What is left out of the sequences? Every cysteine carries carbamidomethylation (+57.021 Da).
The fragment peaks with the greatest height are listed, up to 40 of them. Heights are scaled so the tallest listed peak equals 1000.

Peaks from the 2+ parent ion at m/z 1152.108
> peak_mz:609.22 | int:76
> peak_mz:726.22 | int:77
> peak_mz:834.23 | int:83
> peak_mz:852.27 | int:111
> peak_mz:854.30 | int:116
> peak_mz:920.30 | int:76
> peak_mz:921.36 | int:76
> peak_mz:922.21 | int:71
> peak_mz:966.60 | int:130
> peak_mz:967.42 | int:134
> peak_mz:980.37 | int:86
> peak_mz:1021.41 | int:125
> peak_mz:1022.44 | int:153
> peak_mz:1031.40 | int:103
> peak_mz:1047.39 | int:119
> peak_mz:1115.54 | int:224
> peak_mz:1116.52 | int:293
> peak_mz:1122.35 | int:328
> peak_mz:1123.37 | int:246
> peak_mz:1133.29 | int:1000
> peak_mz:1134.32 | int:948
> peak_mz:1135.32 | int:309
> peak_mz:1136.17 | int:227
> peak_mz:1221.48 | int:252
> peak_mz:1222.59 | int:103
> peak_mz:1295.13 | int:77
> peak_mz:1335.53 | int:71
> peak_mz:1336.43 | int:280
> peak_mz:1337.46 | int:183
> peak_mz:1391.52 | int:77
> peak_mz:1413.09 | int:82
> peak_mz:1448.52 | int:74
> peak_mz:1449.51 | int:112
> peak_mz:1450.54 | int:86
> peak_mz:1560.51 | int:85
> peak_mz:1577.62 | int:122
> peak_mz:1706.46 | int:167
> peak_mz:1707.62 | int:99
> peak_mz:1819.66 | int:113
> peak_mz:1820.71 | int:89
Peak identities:
* 920.30 = y_7
* 1021.41 = y_8
* 1122.35 = y_9
* 1221.48 = y_10
* 1336.43 = y_11
* 1449.51 = y_12
* 1577.62 = y_13
* 1706.46 = y_14
* 1819.66 = y_15
* 1031.40 = y_17++
* 726.22 = b_6
* 854.30 = b_7
* 967.42 = b_8
* 1560.51 = y_13-NH3
* 1022.44 = y_17-H2O++
* 1123.37 = y_9 13C
* 1222.59 = y_10 13C
* 1337.46 = y_11 13C
* 1450.54 = y_12 13C
* 1707.62 = y_14 13C
* 1820.71 = y_15 13C
Call: IQEIIEQLDVTTSEYEK(+4)EK(+4)
Chance of being right: 99%
Other possibilities: nothing close
Formula: C100H155[2H]8N23O38; Calculated mass: 2302.2032 Da; Share of listed intensity explained: 42%; Bonds covered: 10 of 18; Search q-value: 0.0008; Protein's organism: Homo sapiens

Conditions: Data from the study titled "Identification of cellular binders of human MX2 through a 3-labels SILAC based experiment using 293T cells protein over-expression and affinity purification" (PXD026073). The specimen is from Homo sapiens. The study searches for cellular proteins that bind the interferon-induced antiviral protein MX2 in human 293T cells. Tagged MX2, MX1, the MX2 R11-13A mutant, GFP or GFP fused to the MX2 amino-terminal domain, or empty vector were over-expressed in cells labelled by 3-plex SILAC, affinity purified, pooled and compared by binding protein ratios. Recorded for this sample: strain: 293T; material: cell lysate; extract: streptavidin affinity purification. enzyme=trypsin. The mass spectrometer used for acquisition was LTQ Orbitrap Velos. Fragment m/z values are accurate only to about 0.5.